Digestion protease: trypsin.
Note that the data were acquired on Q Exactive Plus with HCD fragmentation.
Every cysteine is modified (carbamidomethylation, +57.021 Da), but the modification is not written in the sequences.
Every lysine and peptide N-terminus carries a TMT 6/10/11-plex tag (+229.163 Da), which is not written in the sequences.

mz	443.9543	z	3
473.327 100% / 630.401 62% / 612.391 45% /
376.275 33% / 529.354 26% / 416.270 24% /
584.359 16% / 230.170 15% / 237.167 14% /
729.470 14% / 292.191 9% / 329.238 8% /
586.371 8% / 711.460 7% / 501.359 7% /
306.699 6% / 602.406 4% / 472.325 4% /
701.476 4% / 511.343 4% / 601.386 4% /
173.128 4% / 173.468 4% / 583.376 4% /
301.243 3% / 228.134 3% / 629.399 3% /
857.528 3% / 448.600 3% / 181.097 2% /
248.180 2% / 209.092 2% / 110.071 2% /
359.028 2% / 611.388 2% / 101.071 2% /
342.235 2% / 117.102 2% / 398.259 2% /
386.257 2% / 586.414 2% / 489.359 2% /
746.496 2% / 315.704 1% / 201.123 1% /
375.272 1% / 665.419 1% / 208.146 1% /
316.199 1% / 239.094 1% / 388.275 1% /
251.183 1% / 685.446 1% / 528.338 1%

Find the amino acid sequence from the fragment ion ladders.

The uncharged mass of the precursor at m/z 443.9543 (3+) is 1328.841 Da.

y series, read from the C-terminus, beginning at water plus a proton (19.018):
y1 376.275: +357.257 = K(+229.16)
y2 473.327: +97.052 = P
y3 601.386: +128.059 = Q
Last y ion to MH+: 728.46 = an open gap

The b series goes from the N-terminus, and its starting value is a proton (1.007):
b1 329.238: +328.231 = V with the terminal +229.16
b2 416.270: +87.032 = S
b3 529.354: +113.084 = L/I
b4 630.401: +101.047 = T
b5 729.470: +99.069 = V
b6 857.528: +128.058 = Q
Delta mass, final b ion to full peptide (MH+ minus water): 454.31 = a gap, perhaps K(+229.16) + P

The peptide comes out as VSITVQPK, calculated mass 1328.843 Da. Note that the steps do not separate L from I.

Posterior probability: 99%
Ion assignments:
* 101.071 = imm(Q)
* 173.128 = internal-SI-28
* 201.123 = internal-SI
* 228.134 = internal-VQ
* 230.170 = intact tag
* 237.167 = y2^2
* 301.243 = a1
* 329.238 = b1
* 376.275 = y1
* 388.275 = a2
* 398.259 = b2-18
* 416.270 = b2
* 473.327 = y2
* 501.359 = a3
* 511.343 = b3-18
* 529.354 = b3
* 583.376 = y3-18
* 584.359 = y3-17
* 601.386 = y3
* 602.406 = a4
* 612.391 = b4-18
* 630.401 = b4
* 701.476 = a5
* 711.460 = b5-18
* 729.470 = b5
* 857.528 = b6